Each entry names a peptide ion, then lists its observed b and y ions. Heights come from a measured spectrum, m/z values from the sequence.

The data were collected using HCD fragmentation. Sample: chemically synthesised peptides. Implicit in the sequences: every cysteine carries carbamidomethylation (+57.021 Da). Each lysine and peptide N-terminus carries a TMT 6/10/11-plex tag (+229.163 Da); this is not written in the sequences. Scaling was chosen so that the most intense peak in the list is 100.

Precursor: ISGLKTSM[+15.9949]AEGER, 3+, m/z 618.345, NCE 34
175.119	100	y1
304.162	4	y2
343.254	47	b1
361.183	73	y3
430.286	21	b2
479.328	36	b5++
487.308	26	b3
490.226	9	y4
529.852	21	b6++
561.263	24	y5
573.368	35	b7++
600.392	24	b4
646.886	9	b8++
682.405	3	b9++
746.926	4	b10++
755.890	5	y12++
839.958	3	b12++

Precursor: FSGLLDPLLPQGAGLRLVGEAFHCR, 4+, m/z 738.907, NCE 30
521.292	2	b3
589.974	24	y16+++
627.669	4	y17+++
634.376	10	b4
690.314	1	y5
697.714	3	y19+++
707.872	2	y12++
743.391	1	y13++
747.460	6	b5
771.902	11	y14++
835.931	6	y15++
862.487	38	b6
884.457	100	y16++
940.999	11	y17++
959.540	1	b7
997.541	3	y18++
1046.068	8	y19++
1072.624	15	b8
1103.581	1	y20++
1185.708	7	b9

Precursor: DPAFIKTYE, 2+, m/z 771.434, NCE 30
345.197	100	b1
442.250	2	b2
513.287	5	b3
565.852	12	b6++
599.339	2	y8++
616.376	10	b7++
660.355	7	b4
697.908	8	b8++
769.429	6	y4
773.440	4	b5
882.513	3	y5
1029.582	2	y6
1197.672	14	y8

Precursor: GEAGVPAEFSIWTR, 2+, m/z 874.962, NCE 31
175.119	19	y1
276.167	3	y2
287.192	7	b1
416.234	31	b2
462.246	7	y3
487.271	16	b3
544.293	33	b4
643.361	100	b5
662.362	3	y5
809.430	21	y6
811.451	5	b7
938.473	2	y7
940.494	22	b8
1087.562	5	b9
1106.563	91	y9
1174.594	9	b10
1205.631	7	y10
1262.653	17	y11
1287.678	12	b11
1333.690	19	y12
1462.733	5	y13
1473.758	2	b12
1574.805	7	b13

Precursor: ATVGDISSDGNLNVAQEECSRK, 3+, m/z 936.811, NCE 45
301.207	31	b1
376.276	21	y1
390.223	1	y4++
402.255	32	b2
454.745	2	y5++
501.323	14	b3
532.377	2	y2
558.345	10	b4
619.409	2	y3
673.372	100	b5
779.440	4	y4
786.456	19	b6
873.488	10	b7
908.482	5	y5
960.520	2	b8
1037.525	3	y6
1075.547	7	b9
1132.568	6	b10
1165.583	3	y7
1236.620	8	y8
1246.611	7	b11
1335.689	3	y9
1449.732	1	y10

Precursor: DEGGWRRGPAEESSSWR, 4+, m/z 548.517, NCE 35
175.119	50	y1
224.619	1	y3++
268.135	3	y4++
345.197	50	b1
361.198	15	y2
362.860	12	b7+++
381.867	6	b8+++
414.218	2	b9+++
437.897	6	b10+++
448.230	28	y3
465.735	3	b6++
473.236	3	y12+++
474.240	40	b2
480.911	25	b11+++
523.925	18	b12+++
524.738	3	y9++
531.261	9	b3
535.262	52	y4
543.786	5	b7++
552.936	10	b13+++
554.269	2	y14+++
572.296	2	b8++
573.277	100	y15+++
581.946	10	b14+++
588.283	11	b4
610.957	37	b15+++
616.291	65	y16+++
622.294	60	y5
631.300	4	y11++
672.984	15	b16+++
751.337	29	y6
785.384	2	b12++
880.380	10	y7
915.932	3	b15++
951.417	4	y8
1048.469	4	y9

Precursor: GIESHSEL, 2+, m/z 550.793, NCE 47
132.102	4	y1
287.192	24	b1
377.208	9	b5++
400.276	35	b2
420.724	6	b6++
485.235	3	y4
529.318	100	b3
616.350	90	b4
753.409	1	b5

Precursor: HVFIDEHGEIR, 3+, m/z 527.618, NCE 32
175.119	39	y1
233.652	10	b2++
288.203	57	y2
306.167	77	y5++
307.187	25	b3++
363.729	7	b4++
367.229	48	b1
370.688	41	y6++
417.246	5	y3
421.242	34	b5++
428.201	26	y7++
466.298	76	b2
474.267	100	y4
484.743	11	y8++
485.763	9	b6++
554.293	16	b7++
558.278	6	y9++
582.804	9	b8++
611.326	43	y5
613.366	63	b3
647.325	21	b9++
726.450	11	b4
740.369	23	y6
841.477	52	b5
855.396	52	y7
968.480	10	y8
970.520	32	b6
1115.548	4	y9

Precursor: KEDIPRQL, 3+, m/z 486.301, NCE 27
132.102	2	y1
260.160	2	y2
294.218	4	b1++
358.739	11	b2++
416.262	100	y3
472.794	35	b4++
513.314	10	y4
521.321	2	b5++
599.371	7	b6++
626.398	27	y5
870.468	2	y7

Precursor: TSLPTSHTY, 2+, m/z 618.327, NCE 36
182.081	7	y1
283.129	11	y2
331.218	8	b1
418.250	26	b2
420.188	10	y3
477.266	8	b7++
507.220	3	y4
527.790	23	b8++
531.334	100	b3
628.387	7	b4
705.320	6	y6
729.434	49	b5
816.466	97	b6
953.525	2	b7

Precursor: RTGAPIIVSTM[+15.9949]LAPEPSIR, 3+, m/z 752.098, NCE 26
349.695	8	y6++
469.803	17	b7++
472.288	25	y4
519.337	42	b8++
562.853	25	b9++
613.377	17	b10++
686.895	42	b11++
698.383	92	y6
743.437	67	b12++
769.420	42	y7
778.955	100	b13++
882.504	17	y8
892.003	17	b15++
1037.667	8	b8

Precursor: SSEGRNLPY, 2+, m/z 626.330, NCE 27
279.134	100	y2
317.202	12	b1
373.703	24	b5++
392.218	5	y3
404.234	6	b2
430.725	46	b6++
487.267	58	b7++
533.277	40	b3
535.793	25	b8++
590.298	7	b4
719.383	41	y6
746.399	4	b5
848.426	6	y7
860.442	5	b6
935.458	21	y8
973.526	14	b7

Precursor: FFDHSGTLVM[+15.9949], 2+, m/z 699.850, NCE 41
166.053	24	y1
265.122	9	y2
377.239	10	b1
432.216	19	b5++
460.727	21	b6++
511.251	12	b7++
524.307	7	b2
639.334	100	b3
776.393	13	b4
863.425	4	b5
920.446	6	b6
1021.494	3	b7
1134.578	1	b8

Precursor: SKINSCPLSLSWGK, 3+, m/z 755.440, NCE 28
310.192	2	y3++
337.734	2	b2++
376.276	15	y1
394.276	5	b3++
433.297	61	y2
451.297	8	b4++
494.813	10	b5++
558.834	15	y8++
574.829	86	b6++
619.377	51	y3
623.355	10	b7++
638.850	2	y9++
674.460	2	b2
679.897	77	b8++
706.409	90	y4
723.413	100	b9++
779.955	38	b10++
787.544	2	b3
819.493	27	y5
823.471	55	b11++
901.587	3	b4
906.525	35	y6
916.511	6	b12++
945.021	3	b13++
974.558	2	y13++
988.619	3	b5
1019.609	4	y7
1116.661	16	y8
1148.650	7	b6